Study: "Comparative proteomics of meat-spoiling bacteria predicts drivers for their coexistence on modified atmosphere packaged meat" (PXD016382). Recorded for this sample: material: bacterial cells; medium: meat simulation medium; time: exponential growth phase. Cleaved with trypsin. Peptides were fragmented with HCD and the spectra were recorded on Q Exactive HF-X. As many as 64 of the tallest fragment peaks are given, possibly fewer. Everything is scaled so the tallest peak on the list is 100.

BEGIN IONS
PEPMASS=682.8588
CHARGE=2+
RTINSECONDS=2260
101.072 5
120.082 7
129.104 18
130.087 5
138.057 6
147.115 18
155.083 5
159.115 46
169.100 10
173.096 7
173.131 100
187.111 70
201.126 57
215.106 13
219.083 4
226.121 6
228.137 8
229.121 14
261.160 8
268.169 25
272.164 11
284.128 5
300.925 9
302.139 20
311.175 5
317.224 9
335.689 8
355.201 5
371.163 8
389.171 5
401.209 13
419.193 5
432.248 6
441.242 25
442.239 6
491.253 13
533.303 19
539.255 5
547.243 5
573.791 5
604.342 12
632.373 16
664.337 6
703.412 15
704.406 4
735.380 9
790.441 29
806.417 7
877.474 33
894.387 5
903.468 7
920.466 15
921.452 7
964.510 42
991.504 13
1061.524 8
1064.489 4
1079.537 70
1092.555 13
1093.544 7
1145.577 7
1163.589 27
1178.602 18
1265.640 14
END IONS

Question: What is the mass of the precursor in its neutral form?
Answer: In daltons, 1363.703, from (m/z − 1.00728) × 2.

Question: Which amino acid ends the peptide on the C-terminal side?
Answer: Residue: lysine (K).

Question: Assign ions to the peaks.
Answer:
- y1, 147.115
- y3, 317.224
- y4, 432.248
- y5, 533.303
- y6, 632.373
- y7, 703.412
- y8, 790.441
- y9, 877.474
- y10, 964.510
- y11, 1079.537
- y12, 1178.602
- y13, 1265.640
- b2, 187.111
- b4, 401.209
- y1-H2O, 129.104
- y1-NH3, 130.087
- y11-H2O, 1061.524
- b2-H2O, 169.100
- b3-H2O, 268.169
- a2, 159.115
- internal VT-CO, 173.131
- internal VT, 201.126
- internal VD, 215.106
- internal AVT, 272.164
- internal SVD-H2O, 284.128
- internal SVD, 302.139
- internal SVDS, 389.171

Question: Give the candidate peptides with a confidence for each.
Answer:
- VSVDSSSAVTDAVK (firm)

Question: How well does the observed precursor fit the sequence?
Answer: Error +14.6 ppm vs. calculated m/z 682.8488.

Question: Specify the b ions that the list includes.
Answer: b2 and b4.

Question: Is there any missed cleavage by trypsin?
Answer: No missed cleavages.